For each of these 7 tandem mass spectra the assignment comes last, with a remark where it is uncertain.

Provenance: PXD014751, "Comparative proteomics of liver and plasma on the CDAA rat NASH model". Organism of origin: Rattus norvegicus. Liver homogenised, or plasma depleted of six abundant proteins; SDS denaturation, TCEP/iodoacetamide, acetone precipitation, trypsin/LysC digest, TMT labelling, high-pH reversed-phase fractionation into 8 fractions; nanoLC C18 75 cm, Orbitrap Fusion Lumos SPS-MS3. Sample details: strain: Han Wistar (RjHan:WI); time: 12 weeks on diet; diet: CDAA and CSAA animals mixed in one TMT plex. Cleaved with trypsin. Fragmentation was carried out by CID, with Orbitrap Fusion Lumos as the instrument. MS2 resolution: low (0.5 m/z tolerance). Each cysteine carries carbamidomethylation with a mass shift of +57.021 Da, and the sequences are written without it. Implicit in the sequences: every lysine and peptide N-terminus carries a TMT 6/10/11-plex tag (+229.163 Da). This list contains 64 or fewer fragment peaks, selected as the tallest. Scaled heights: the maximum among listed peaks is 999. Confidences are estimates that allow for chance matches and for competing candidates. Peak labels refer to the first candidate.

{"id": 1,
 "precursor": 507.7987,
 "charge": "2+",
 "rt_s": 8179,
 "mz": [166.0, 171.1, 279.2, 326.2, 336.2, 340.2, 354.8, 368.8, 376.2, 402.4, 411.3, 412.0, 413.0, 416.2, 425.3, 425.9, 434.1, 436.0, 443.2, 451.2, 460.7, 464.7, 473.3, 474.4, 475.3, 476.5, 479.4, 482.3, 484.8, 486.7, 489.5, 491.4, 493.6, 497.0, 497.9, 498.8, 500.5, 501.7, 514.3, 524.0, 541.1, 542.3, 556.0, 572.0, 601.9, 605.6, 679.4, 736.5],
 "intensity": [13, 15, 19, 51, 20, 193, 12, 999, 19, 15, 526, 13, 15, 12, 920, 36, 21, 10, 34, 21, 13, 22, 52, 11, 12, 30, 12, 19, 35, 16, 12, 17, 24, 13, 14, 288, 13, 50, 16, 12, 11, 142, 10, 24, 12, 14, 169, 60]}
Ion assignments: 473.3 y4, 443.2 b2 +VN, 542.3 b3 +V, 679.4 b4 +H, 340.2 b4^2, 736.5 b5 +G, 368.8 b5^2, 425.3 b2-18 or b6^2, 498.8 parent-18^2, 474.4 y4 isotope
Proposed sequence: VNVHGIF
Match probability: 0.98

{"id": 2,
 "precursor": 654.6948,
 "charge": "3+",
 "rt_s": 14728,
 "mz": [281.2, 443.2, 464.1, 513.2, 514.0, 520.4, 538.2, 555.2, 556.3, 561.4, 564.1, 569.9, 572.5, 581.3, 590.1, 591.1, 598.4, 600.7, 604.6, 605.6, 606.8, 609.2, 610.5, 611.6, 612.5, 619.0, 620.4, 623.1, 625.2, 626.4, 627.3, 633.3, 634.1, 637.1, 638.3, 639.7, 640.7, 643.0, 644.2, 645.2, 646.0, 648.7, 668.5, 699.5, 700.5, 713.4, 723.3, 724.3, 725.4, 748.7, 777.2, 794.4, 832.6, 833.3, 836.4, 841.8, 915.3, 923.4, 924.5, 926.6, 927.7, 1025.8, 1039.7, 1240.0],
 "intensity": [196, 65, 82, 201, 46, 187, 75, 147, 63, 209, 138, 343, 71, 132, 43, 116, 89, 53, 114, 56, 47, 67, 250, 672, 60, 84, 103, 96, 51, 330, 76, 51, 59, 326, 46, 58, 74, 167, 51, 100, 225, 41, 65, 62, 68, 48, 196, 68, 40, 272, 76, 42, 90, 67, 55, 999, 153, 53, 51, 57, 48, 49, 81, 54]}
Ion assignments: 281.2 y2 +FD, 538.2 y5 +AGE, 723.3 y7 +GQ, 836.4 y8 +I, 923.4 y9 +S, 668.5 b4, 926.6 b8, 464.1 b8^2, 1039.7 b9 +L, 520.4 b9^2, 564.1 b10^2 +S, 620.4 b11^2 +I, 748.7 b14^2 +GQA, 841.8 b16^2 +GE, 915.3 b17^2 +F, 611.6 b11-18^2, 832.6 b16-18^2, 555.2 b3 or b10-18^2, 724.3 y7 isotope
Proposed sequence: VLILGSGGLSIGQAGEFD
Match probability: 0.90

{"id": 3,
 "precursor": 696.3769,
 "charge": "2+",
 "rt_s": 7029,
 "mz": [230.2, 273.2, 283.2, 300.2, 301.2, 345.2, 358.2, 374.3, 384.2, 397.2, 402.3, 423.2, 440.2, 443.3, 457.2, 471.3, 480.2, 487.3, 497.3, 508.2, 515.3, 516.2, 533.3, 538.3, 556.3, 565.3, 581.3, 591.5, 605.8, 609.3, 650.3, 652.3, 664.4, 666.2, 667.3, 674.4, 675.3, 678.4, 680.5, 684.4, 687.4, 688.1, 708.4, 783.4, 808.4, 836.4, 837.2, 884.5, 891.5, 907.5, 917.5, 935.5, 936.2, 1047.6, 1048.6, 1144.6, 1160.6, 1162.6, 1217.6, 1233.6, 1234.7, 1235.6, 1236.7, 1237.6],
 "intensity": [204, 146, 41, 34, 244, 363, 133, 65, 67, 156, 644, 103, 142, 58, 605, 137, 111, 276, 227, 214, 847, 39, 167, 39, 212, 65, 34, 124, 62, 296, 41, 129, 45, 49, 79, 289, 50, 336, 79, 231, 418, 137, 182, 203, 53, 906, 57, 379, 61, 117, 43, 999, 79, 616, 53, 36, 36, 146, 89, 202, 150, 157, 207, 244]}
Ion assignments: 457.2 y5, 556.3 y6 +V, 684.4 y7 +Q, 783.4 y8 +V, 884.5 y9 +T, 1047.6 y10 +Y, 345.2 b1 +D, 508.2 b2 +Y, 609.3 b3 +T, 708.4 b4 +V, 836.4 b5 +Q, 935.5 b6 +V, 1160.6 b9 +PGA, 1217.6 b10 +G, 440.2 y5-17, 538.3 y6-18, 667.3 y7-17, 515.3 y10-18^2, 917.5 b6-18, 480.2 a2, 581.3 a3, 680.5 a4, 808.4 a5, 907.5 a6, 687.4 parent-18^2, 837.2 b5 isotope, 1048.6 y10 isotope
Proposed sequence: DYTVQVPGAGR
Match probability: 0.99

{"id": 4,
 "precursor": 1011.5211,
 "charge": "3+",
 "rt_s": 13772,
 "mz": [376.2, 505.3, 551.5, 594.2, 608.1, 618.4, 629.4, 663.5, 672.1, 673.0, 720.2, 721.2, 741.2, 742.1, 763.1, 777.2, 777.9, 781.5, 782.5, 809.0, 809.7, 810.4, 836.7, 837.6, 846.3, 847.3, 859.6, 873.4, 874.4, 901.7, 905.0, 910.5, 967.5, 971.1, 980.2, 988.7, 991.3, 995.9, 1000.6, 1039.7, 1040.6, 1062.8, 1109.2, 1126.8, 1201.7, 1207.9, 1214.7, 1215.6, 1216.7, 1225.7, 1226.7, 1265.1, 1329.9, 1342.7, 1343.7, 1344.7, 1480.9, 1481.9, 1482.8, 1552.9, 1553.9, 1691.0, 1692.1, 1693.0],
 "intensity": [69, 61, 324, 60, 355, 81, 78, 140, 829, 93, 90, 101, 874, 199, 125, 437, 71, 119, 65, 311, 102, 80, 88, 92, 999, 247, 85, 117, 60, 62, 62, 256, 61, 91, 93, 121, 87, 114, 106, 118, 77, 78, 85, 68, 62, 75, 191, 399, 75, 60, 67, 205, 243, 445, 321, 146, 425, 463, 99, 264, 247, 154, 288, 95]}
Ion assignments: 376.2 y1 +K, 505.3 y2 +E, 618.4 y3 +L, 781.5 y4 +Y, 910.5 y5 +E, 1039.7 y6 +E, 1225.7 y7 +W, 1480.9 y10 +PGT, 741.2 y10^2, 1691.0 y12 +PL, 846.3 y12^2, 629.4 b3 +HFD, 873.4 b5 +LM, 551.5 b7^2 +NN, 1214.7 b8 +I, 608.1 b8^2, 1342.7 b9 +Q, 672.1 b9^2, 1552.9 b11 +PL, 777.2 b11^2, 905.0 b14^2 +PGT, 1126.8 b17^2 +WEE, 1265.1 b19^2 +YL, 988.7 b15-18^2, 782.5 y4 isotope, 874.4 b5 isotope, 1040.6 y6 isotope, 1343.7 b9 isotope, 1481.9 y10 isotope, 1553.9 b11 isotope
Proposed sequence: HFDLMNNIQPLPGTWEEYLEK
Match probability: 0.99

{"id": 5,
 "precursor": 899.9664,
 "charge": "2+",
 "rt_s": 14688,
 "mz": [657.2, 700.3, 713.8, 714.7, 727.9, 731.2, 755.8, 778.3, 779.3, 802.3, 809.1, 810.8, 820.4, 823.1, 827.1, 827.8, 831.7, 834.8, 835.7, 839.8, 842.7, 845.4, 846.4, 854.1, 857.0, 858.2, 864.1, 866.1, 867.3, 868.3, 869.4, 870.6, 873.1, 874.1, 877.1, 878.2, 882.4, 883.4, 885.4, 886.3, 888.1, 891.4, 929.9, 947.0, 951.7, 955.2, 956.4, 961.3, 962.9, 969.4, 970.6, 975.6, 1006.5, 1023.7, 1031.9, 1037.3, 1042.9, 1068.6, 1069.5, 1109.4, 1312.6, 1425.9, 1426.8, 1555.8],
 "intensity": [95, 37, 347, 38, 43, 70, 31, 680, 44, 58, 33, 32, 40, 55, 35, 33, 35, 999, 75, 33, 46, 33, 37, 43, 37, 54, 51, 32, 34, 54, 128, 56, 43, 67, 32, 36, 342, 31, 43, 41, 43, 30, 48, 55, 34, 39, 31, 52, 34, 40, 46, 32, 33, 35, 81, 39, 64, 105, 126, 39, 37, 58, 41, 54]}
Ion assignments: 1068.6 b8, 1425.9 b11 +DEI, 951.7 b7-18, 842.7 a6, 1426.8 b11 isotope
Proposed sequence: YYGGAEVVDEIELL
Match probability: 0.70
Other possibilities: something else (0.30)

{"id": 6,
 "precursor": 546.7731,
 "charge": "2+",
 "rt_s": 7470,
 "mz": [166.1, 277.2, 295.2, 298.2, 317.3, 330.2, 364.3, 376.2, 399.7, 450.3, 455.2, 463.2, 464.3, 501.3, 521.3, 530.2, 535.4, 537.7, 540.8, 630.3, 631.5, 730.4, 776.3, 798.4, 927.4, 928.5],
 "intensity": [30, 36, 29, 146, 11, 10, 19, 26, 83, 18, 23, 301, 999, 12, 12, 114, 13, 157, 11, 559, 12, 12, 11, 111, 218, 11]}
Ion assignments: 166.1 y1 +F, 295.2 y2 +E, 463.2 y4 +PA, 501.3 b3 +SPS, 630.3 b4 +E, 798.4 b6 +PA, 927.4 b7 +E, 277.2 y2-18, 537.7 parent-18^2, 631.5 b4 isotope, 928.5 b7 isotope
Proposed sequence: SPSEPAEF
Match probability: 0.99

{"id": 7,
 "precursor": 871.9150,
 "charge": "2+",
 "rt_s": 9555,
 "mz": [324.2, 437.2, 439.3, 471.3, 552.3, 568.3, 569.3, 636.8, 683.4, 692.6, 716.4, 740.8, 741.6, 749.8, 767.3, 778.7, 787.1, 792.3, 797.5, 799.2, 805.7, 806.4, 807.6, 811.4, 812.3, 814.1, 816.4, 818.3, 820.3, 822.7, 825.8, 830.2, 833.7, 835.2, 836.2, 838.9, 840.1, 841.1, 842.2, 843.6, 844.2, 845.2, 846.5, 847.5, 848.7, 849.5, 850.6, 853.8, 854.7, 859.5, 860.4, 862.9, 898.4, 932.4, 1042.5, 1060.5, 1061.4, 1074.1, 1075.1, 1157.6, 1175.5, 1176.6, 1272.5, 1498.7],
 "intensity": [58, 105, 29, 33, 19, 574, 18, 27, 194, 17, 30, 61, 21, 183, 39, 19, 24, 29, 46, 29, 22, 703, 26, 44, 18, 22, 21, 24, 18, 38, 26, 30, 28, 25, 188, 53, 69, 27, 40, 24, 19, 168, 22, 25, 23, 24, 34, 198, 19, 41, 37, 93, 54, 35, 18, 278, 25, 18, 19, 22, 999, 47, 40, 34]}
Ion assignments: 471.3 y4, 568.3 y5 +P, 683.4 y6 +D, 811.4 y7 +Q, 898.4 y8 +S, 716.4 b4, 845.2 b5 +E, 932.4 b6 +S, 1060.5 b7 +Q, 1175.5 b8 +D, 1272.5 b9 +P, 1498.7 b11 +PE, 1157.6 b8-18, 862.9 parent-18^2, 812.3 y7 isotope, 1061.4 b7 isotope, 1176.6 b8 isotope
Proposed sequence: NQDEESQDPPELL
Match probability: 0.99